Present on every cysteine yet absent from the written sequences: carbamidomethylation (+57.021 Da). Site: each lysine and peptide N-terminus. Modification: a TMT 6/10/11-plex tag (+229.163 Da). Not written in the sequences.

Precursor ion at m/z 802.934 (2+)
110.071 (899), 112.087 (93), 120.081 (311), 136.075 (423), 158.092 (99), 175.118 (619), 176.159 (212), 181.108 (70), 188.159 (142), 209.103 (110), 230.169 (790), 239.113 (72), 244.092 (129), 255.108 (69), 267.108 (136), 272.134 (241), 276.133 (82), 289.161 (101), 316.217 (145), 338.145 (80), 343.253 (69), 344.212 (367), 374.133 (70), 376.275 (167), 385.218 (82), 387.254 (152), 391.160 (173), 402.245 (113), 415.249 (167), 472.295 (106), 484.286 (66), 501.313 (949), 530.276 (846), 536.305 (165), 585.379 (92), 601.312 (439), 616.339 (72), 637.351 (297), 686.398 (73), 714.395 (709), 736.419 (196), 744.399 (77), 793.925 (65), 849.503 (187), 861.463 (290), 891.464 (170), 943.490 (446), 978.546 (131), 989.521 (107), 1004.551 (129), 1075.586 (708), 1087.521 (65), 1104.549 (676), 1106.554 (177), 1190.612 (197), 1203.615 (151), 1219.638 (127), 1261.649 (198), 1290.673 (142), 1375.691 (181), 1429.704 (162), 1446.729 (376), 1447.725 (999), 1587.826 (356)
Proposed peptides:
- NADALFQDVLNR (high)
Modified residues: only the fixed ones
Calculated mass: 1603.8521 Da
Share of listed intensity explained: 59%
Protein: Exocyst complex component 2 (NEMVEDRAFT_v1g247537, A7SUT6)
Residues: 55-66
Taxon: Nematostella vectensis
Precursor neutral mass: 1603.853 Da
Order not shown by the fragments: none
Peak identities:
112.087 immonium R-NH3
120.081 immonium F
158.092 y1-NH3
175.118 y1
230.169 tag ion
244.092 internal QD
272.134 y2-NH3
276.133 internal FQ
289.161 y2
316.217 a1
344.212 b1
385.218 y3-NH3
387.254 a2
391.160 internal FQD
402.245 y3
415.249 b2
484.286 y4-NH3
501.313 y4
530.276 b3
601.312 b4
616.339 y5
686.398 a5
714.395 b5
744.399 y6
793.925 parent-H2O++
861.463 b6
891.464 y7
989.521 b7
1004.551 y8
1075.586 y9
1087.521 b8-NH3
1104.549 b8
1190.612 y10
1203.615 b9
1261.649 y11

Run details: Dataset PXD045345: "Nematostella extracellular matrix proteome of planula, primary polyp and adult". Organism: Nematostella vectensis. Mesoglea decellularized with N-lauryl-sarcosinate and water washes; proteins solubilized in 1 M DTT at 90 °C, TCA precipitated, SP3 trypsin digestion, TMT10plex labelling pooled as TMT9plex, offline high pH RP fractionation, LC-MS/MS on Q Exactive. Sample conditions: material: decellularized mesoglea (extracellular matrix). For digestion, trypsin was used. Source instrument: Q Exactive.